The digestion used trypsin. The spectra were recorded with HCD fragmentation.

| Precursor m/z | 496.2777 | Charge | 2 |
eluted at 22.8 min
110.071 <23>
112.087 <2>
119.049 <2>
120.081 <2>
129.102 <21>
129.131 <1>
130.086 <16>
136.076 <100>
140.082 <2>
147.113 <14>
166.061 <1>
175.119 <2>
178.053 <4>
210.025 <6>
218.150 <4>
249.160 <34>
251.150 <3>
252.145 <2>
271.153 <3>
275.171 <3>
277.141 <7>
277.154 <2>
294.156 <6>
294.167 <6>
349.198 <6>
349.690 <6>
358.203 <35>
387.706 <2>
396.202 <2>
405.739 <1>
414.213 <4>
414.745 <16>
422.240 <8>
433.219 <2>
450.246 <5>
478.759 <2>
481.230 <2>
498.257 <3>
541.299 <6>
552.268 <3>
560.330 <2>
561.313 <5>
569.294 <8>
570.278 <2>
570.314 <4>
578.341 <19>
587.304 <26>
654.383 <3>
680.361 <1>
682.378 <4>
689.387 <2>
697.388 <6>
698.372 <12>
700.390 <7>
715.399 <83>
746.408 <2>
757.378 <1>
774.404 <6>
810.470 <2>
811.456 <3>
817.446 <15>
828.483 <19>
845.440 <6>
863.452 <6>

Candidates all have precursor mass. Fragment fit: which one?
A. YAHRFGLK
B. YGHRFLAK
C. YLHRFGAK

C - YLHRFGAK. Matched b and y ion counts: 4 for A, 7 for B and 15 for C.

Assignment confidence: 99%
Peaks accounted for: 136.076 -> imm(Y), 715.399 -> y6+, 358.203 -> y6++, 249.160 -> a2+, 110.071 -> imm(H), 129.102 -> y1-H2O+, 828.483 -> y7+, 578.341 -> y5+, 130.086 -> y1-NH3+, 414.745 -> y7++, 817.446 -> a7+, 147.113 -> y1+, 698.372 -> y6-NH3+, 422.240 -> y4+, 349.690 -> y6-NH3++, 774.404 -> b6+, 294.167 -> int. HR, 845.440 -> b7+, 561.313 -> y5-NH3+, 570.314 -> b4+, 414.213 -> b3+, 218.150 -> y2+, 275.171 -> y3+, 811.456 -> y7-NH3+, 251.150 -> int. LH, 498.257 -> int. HRFG, 746.408 -> a6+, 277.154 -> b2+, 120.081 -> imm(F), 387.706 -> b6++, 396.202 -> b3-H2O+, 112.087 -> imm(R-NH3), 757.378 -> b6-NH3+